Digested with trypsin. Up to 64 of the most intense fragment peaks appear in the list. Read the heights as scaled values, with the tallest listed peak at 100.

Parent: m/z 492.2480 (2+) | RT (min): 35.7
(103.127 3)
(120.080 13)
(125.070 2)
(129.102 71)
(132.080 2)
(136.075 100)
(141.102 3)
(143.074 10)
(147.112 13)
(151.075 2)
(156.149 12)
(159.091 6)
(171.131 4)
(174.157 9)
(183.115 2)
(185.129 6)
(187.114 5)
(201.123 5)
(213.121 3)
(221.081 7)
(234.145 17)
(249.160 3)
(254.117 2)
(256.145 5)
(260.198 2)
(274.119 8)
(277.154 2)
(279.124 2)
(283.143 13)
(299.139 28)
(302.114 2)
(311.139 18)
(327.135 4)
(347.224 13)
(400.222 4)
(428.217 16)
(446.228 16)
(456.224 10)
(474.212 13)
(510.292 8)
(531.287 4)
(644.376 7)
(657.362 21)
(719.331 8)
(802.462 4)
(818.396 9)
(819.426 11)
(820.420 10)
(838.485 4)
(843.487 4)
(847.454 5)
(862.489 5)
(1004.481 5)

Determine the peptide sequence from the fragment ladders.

Given a precursor m/z of 492.2480 and a charge of 2+, the neutral mass equals 982.481 Da.

Take water plus a proton (19.018) as the start and read the y series from the C-terminus:
y1 147.112: +128.094 = K
y2 234.145: +87.033 = S
y3 347.224: +113.079 = L/I
y4 510.292: +163.068 = Y
y5 657.362: +147.070 = F
y6 820.420: +163.058 = Y
Remaining mass between the last y ion and MH+: 163.07 = Y

Matched peptide: YYFYLSK. Calculated mass: 982.480 Da. Telling L from I takes more than these masses.

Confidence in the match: very high
Annotated peaks: y1 147.112 | y2 234.145 | y3 347.224 | y4 510.292 | y5 657.362 | y6 820.420 | b2 327.135 | y1-H2O 129.102 | a2 299.139 | int LS 201.123 | int YL-CO 249.160 | int YL 277.154 | int YF-CO 283.143 | int YF 311.139 | imm(F) 120.080 | imm(Y) 136.075